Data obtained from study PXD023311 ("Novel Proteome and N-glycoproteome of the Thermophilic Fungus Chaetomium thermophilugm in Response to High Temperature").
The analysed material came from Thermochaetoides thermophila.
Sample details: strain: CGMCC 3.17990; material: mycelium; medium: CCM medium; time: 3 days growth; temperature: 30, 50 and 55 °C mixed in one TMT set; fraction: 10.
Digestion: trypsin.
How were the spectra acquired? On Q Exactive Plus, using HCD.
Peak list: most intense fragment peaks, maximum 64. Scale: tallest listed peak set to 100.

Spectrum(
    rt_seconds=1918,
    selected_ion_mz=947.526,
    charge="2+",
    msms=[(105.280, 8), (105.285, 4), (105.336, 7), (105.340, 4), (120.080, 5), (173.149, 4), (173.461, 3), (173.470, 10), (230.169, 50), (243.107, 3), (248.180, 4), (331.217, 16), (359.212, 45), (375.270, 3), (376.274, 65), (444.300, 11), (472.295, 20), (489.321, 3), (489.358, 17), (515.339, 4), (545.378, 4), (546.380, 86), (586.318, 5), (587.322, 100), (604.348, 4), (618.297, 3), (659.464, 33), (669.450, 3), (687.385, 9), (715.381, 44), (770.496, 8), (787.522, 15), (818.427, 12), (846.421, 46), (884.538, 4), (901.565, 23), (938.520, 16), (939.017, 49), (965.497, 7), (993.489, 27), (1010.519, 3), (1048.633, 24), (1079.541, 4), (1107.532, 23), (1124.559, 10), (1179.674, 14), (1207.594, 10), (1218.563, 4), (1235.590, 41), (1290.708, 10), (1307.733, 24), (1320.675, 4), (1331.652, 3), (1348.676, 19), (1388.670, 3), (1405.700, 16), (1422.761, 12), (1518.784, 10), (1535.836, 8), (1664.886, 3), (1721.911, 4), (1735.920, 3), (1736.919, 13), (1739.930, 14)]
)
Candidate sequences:
#1 [TMT6plex]-EIDQMFNQIGIK[TMT6plex] (prob. 99%)
Theoretical neutral mass: 1893.0436 Da; Intensity explained: 89%; Cleavages seen: 11 of 11; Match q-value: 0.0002; Source protein: Succinate dehydrogenase [ubiquinone] flavoprotein subunit, mitochondrial (CTHT_0057970, G0SCP6); Position in protein: 543-554
Peak labels: 120.08: immonium F; 230.17: intact tag; 243.11: int. NQ; 331.22: a1; 359.21: b1; 376.27: y1; 444.30: a2; 472.30: b2; 489.36: y2; 546.38: y3; 587.32: b3; 659.46: y4; 687.39: a4; 715.38: b4; 770.50: y5-NH3; 787.52: y5; 818.43: a5; 846.42: b5; 884.54: y6-NH3; 901.57: y6; 938.52: prec-H2O++; 939.02: prec-NH3++; 965.50: a6; 993.49: b6; 1048.63: y7; 1079.54: a7; 1107.53: b7; 1179.67: y8; 1207.59: a8; 1218.56: b8-NH3; 1235.59: b8; 1290.71: y9-NH3; 1307.73: y9; 1320.68: a9; 1331.65: b9-NH3; 1348.68: b9; 1388.67: b10-NH3; 1405.70: b10; 1422.76: y10; 1518.78: b11; 1535.84: y11